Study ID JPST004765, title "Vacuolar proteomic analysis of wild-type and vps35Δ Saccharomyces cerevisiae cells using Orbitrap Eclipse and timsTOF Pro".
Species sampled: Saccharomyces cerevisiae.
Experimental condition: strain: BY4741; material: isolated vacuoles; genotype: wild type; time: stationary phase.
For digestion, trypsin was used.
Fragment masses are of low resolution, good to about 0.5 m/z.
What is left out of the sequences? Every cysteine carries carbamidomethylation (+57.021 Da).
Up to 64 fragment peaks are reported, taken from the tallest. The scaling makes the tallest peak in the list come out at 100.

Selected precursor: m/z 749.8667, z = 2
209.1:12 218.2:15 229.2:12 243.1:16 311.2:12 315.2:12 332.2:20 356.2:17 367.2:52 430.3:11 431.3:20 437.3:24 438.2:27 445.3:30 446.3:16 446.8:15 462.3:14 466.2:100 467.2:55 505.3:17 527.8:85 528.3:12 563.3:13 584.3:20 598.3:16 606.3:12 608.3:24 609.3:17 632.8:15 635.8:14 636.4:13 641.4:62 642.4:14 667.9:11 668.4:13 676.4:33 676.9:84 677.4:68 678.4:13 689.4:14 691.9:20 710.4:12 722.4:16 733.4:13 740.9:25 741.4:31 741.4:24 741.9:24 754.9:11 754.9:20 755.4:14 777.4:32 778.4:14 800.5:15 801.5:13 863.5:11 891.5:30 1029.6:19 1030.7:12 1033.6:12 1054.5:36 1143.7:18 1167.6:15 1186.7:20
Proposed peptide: QNLLETEHPFDR
How sure: 0.60
Alternative assignments: NASSSTSSSARVTSR isolated at M+1 (prob. 0.15)
Matched peaks for the leading candidate:
mz,ion
437.3,y3
800.5,y6
1143.7,y9
243.1,b2
356.2,b3
598.3,b5
740.9,parent-H2O++